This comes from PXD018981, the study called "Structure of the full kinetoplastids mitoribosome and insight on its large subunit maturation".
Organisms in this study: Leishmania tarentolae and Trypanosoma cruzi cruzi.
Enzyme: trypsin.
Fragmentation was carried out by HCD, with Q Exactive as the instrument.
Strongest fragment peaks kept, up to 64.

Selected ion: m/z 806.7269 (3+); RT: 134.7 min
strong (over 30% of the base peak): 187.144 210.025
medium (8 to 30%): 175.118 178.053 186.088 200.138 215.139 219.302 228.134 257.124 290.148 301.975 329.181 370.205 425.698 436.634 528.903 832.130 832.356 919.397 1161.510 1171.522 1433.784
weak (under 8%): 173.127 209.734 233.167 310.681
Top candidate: TINAAILDDAMKELSPAQMDDR
Certainty: fairly high, 90%
Mods: none
Calculated mass: 2417.1567 Da
Matched intensity: 64%
Cleavages seen: 7 of 21
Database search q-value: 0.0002
Organism: Leishmania tarentolae
Precursor neutral mass: 2417.159 Da
Order not shown by the fragments: T1-I2, A4-K12, E13-L14, P16-D20
Interpreted peaks: {"y1": 175.118, "NA internal": 186.088, "a2": 187.144, "IN-28 internal": 200.138, "b2": 215.139, "IN internal": 228.134, "NAA internal": 257.124, "y2": 290.148, "b3": 329.181, "INAA internal": 370.205, "y7": 832.356, "y8": 919.397, "y10": 1161.510}